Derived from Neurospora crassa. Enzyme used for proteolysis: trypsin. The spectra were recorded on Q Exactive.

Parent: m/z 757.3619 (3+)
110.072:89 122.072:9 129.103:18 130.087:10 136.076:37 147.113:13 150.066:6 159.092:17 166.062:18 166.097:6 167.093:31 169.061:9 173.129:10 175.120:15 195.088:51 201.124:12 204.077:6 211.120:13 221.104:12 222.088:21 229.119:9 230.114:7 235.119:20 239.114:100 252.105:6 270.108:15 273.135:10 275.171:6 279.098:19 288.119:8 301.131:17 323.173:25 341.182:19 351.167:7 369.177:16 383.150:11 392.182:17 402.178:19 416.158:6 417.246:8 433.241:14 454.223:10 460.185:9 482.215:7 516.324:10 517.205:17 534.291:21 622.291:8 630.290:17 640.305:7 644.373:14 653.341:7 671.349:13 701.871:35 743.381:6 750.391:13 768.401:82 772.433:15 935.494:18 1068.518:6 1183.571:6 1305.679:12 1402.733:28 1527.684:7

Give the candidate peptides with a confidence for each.
1. THYDLITGWDYHPHTGTGAK | 99%

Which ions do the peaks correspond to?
[(110.072, "immonium H"), (129.103, "y1-H2O"), (130.087, "y1-NH3"), (136.076, "immonium Y"), (147.113, "y1"), (159.092, "immonium W"), (201.124, "y2-NH3"), (211.120, "a2"), (221.104, "b2-H2O"), (229.119, "internal DL"), (230.114, "internal TGA"), (235.119, "internal HP"), (239.114, "b2"), (273.135, "internal HY-CO"), (275.171, "y3"), (279.098, "internal YD"), (301.131, "internal HY"), (392.182, "internal YDL"), (402.178, "b3"), (416.158, "internal HYD"), (433.241, "y5"), (460.185, "internal TGWD"), (517.205, "b4"), (534.291, "y6"), (630.290, "b5"), (653.341, "y7-H2O"), (671.349, "y7"), (750.391, "y8-H2O"), (768.401, "y8"), (1068.518, "y10")]

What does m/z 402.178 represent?
m/z 402.178 is due to b3, that is, the first 3 residues (THY), charge 1+.

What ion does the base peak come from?
The annotation at m/z 239.114 is b2, which stands for the first 2 residues (TH), charge 1+.

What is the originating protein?
Orotidine 5'-phosphate decarboxylase (pyr-4, P05035), residues 71 to 90.